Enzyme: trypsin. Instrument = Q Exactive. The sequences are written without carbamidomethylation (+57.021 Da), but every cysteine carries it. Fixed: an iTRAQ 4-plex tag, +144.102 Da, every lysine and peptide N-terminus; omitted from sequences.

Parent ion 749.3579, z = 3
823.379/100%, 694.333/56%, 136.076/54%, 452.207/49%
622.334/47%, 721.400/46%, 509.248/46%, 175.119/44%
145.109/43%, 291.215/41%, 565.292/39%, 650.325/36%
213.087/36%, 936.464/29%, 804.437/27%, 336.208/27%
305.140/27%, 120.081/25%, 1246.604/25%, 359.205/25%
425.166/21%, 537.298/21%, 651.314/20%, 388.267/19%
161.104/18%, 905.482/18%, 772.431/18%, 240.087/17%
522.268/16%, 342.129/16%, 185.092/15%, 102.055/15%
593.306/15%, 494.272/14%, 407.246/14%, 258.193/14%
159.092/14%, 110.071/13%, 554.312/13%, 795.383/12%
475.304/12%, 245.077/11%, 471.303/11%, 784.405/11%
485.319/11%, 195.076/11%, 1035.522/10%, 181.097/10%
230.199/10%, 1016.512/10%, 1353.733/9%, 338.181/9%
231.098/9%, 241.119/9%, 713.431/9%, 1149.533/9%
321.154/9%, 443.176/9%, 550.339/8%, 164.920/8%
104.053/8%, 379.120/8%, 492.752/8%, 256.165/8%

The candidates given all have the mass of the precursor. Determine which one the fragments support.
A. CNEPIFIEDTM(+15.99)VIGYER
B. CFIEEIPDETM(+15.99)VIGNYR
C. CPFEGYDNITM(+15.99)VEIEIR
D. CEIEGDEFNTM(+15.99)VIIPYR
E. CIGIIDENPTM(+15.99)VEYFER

The answer is B.

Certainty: 99%
Fragment annotation: 102.055 = immonium E, 104.053 = immonium M, 120.081 = immonium F, 136.076 = immonium Y, 145.109 = whole tag, 175.119 = y1, 185.092 = internal-PD-CO, 213.087 = internal-PD, 231.098 = internal-ET, 245.077 = internal-DE, 305.140 = b1, 321.154 = y2-NH3, 338.181 = y2, 342.129 = internal-PDE, 443.176 = internal-PDET, 452.207 = b2, 509.248 = y4, 537.298 = a3, 565.292 = b3, 622.334 = y5, 694.333 = b4, 721.400 = y6, 795.383 = a5, 804.437 = y7-CH4SO, 823.379 = b5, 905.482 = y8-CH4SO, 936.464 = b6, 1246.604 = y11-CH4SO